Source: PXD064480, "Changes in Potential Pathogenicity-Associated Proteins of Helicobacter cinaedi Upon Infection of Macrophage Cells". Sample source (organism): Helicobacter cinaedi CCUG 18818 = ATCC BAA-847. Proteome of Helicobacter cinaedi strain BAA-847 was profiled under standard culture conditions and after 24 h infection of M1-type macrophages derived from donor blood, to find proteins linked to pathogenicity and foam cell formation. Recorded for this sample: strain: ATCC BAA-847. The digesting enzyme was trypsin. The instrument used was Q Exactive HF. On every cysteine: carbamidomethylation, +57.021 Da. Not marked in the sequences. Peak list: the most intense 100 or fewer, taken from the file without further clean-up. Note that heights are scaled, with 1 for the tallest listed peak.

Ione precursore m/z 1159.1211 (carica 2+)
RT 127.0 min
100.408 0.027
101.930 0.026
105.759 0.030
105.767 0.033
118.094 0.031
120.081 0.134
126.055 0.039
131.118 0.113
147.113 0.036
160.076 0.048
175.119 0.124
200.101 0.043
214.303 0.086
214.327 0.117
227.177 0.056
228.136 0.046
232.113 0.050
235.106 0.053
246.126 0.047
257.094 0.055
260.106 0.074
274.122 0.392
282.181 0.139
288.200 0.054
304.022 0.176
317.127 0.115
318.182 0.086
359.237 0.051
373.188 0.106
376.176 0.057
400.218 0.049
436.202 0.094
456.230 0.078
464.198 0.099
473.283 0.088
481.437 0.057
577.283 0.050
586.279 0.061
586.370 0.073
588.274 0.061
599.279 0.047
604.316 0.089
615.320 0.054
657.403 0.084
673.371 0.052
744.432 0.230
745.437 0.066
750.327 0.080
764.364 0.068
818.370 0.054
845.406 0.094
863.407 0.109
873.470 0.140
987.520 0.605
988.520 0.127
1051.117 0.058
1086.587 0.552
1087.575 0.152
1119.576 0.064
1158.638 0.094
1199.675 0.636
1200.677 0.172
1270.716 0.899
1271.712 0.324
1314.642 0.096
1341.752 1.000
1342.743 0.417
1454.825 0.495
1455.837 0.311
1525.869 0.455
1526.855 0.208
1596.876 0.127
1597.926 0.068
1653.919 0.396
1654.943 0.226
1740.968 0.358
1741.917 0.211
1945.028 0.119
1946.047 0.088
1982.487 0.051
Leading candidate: LCVGFSGAALAALVNESALNALR (very high)
Modifications: only the fixed ones
Elemental formula: C101H169N29O31S
Precursor mass error: +0.7 ppm
Intensity explained: 71%
Bond coverage: 20 of 22
Organism: Helicobacter cinaedi
Measured neutral mass: 2316.228 Da
Peak annotations:
| m/z | ion |
|---|---|
| 1341.752 | y13 |
| 1270.716 | y12 |
| 1199.675 | y11 |
| 987.520 | y9 |
| 1086.587 | y10 |
| 1454.825 | y14 |
| 1525.869 | y15 |
| 1653.919 | y17 |
| 274.122 | b2 |
| 1740.968 | y18 |
| 1271.712 | y12 M+1 |
| 1455.837 | y14 M+1 |
| 744.432 | y7 |
| 1200.677 | y11 M+1 |
| 873.470 | y8 |
| 120.081 | immonium F |
| 988.520 | y9 M+1 |
| 1596.876 | y16 |
| 175.119 | y1 |
| 1945.028 | y20 |
| 317.127 | internal CVG |
| 863.407 | b9 |
| 373.188 | b3 |
| 464.198 | internal CVGF |
| 845.406 | b9-18 |
| 473.283 | y4 |
| 1946.047 | y20 M+1 |
| 657.403 | y6 |
| 260.106 | internal CV |
| 586.370 | y5 |
| 745.437 | y7 M+1 |
| 288.200 | y2 |
| 235.106 | internal FS |
| 359.237 | y3 |
| 232.113 | internal CV-28 |
| 577.283 | b5 |
| 246.126 | a2 |
| 228.136 | internal LN |
| 200.101 | internal GAA |